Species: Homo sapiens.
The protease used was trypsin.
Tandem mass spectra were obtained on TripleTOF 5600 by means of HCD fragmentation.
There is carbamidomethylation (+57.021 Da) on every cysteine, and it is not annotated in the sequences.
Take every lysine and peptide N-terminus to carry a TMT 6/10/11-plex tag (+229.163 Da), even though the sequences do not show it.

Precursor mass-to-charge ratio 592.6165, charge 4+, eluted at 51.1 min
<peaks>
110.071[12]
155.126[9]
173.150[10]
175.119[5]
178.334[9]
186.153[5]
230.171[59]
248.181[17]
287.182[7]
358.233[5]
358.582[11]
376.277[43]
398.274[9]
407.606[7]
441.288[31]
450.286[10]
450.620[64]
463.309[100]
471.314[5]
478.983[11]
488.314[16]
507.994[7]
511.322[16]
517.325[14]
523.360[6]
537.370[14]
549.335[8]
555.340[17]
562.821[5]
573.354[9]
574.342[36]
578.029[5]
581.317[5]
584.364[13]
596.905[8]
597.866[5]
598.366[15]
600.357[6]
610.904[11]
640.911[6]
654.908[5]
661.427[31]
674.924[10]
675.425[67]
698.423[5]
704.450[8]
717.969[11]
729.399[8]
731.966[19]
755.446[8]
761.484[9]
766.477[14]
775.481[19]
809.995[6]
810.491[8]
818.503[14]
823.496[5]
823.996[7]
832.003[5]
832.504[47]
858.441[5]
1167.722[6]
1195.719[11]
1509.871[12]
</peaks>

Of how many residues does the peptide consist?
12 residues in total.

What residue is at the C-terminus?
Lysine, i.e. K.

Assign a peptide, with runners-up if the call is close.
KKEFEISNLQSK, 0.99

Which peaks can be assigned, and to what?
376.277 → y1
463.309 → y2
704.450 → y4
818.503 → y5
537.370 → b3(2+)
358.582 → b3(3+)
610.904 → b4(2+)
407.606 → b4(3+)
675.425 → b5(2+)
450.620 → b5(3+)
731.966 → b6(2+)
488.314 → b6(3+)
775.481 → b7(2+)
517.325 → b7(3+)
832.504 → b8(2+)
555.340 → b8(3+)
573.354 → y3-H2O
574.342 → y3-NH3
287.182 → y3-H2O(2+)
766.477 → b7-H2O(2+)
823.496 → b8-H2O(2+)
823.996 → b8-NH3(2+)
230.171 → tag ion

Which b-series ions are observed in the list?
b3, b4, b5, b6, b7 and b8.

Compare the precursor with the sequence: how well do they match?
Against the calculated m/z of 592.6159, the error is +1.0 ppm.